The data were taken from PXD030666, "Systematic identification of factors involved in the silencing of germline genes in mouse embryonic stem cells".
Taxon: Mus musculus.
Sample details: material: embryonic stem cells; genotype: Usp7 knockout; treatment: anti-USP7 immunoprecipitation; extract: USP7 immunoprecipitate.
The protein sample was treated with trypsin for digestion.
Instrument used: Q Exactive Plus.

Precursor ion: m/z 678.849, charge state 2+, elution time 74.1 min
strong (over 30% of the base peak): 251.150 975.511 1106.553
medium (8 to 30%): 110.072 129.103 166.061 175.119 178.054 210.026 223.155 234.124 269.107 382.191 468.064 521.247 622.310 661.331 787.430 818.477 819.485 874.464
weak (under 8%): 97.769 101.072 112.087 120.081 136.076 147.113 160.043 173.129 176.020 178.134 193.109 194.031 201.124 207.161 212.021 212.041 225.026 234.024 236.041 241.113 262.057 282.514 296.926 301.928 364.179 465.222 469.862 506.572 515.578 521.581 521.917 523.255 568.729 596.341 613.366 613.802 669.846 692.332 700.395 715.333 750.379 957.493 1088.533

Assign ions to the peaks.
imm(H)	110.072
imm(R-NH3)	112.087
y1+	175.119
a2+	223.155
internal HM-CO	241.113
b2+	251.150
internal HM	269.107
b3-H2O+	364.179
b3+	382.191
y5-NH3+	596.341
y5+	613.366
y11-NH3++	613.802
y11++	622.310
precursor-H2O++	669.846
y6+	700.395
y7+	787.430
y8+	874.464
y9-H2O+	957.493
y9+	975.511
y10-H2O+	1088.533
y10+	1106.553

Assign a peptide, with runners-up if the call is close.
LHMTSSSPLLDR
How sure: confident

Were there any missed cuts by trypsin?
Missed cleavages: none.